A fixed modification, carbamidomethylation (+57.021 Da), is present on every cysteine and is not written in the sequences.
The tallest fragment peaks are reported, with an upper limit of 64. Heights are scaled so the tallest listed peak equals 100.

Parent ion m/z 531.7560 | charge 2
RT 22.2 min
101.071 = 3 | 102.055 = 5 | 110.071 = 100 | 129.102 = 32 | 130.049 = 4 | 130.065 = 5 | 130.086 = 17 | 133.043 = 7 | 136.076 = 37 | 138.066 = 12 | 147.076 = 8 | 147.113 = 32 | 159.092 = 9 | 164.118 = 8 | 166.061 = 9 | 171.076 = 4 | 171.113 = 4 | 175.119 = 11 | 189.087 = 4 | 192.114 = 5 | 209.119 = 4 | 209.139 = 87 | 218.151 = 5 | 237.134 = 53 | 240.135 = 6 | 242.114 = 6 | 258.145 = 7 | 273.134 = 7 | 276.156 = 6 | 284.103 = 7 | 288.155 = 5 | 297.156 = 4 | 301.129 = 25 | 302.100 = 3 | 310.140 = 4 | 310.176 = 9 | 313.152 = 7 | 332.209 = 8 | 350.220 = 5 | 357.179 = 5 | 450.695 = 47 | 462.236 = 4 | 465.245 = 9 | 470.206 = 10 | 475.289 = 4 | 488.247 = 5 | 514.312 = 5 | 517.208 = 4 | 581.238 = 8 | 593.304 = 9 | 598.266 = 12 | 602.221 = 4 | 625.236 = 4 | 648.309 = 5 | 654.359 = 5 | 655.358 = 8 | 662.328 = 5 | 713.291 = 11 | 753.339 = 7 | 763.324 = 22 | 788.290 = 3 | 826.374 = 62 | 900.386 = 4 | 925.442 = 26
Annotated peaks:
110.071	immonium H
209.139	a2
826.374	y6
237.134	b2
136.076	immonium Y
129.102	y1-H2O
147.113	y1
925.442	y7
130.086	y1-NH3
598.266	y4
713.291	y5
470.206	y3
310.176	y2
593.304	b5
465.245	b4
581.238	y4-NH3
332.209	b3-H2O
133.043	immonium C(cam)
753.339	b6
357.179	LDQ internal
350.220	b3
297.156	b5²⁺
517.208	LDQC internal
101.071	immonium Q
Candidate: HVLDQCYK
Conf.: high
Molecular formula: C46H71N13O14S | Calculated monoisotopic mass: 1061.4964 Da | Mass error: +1.0 ppm | Matched intensity: 65% | Cleavages seen: 7 of 7 | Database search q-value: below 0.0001 | Measured neutral mass: 1061.497 Da

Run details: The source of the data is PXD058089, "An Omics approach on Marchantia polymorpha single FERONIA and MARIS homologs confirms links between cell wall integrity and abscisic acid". The sample was obtained from Marchantia polymorpha. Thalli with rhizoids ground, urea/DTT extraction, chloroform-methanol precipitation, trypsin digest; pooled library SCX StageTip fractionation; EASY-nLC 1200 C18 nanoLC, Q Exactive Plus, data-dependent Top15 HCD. The sample: run type: fraction series; material: thallus with rhizoids; pooled conditions: Tak-1, Tak-2, Mpfer-1, Mpmri-1; extract: strong cation exchange fractionation; fraction: SCX fraction 8. Proteolytic enzyme: trypsin. The peptide ions were fragmented by HCD; the mass spectrometer was Q Exactive Plus.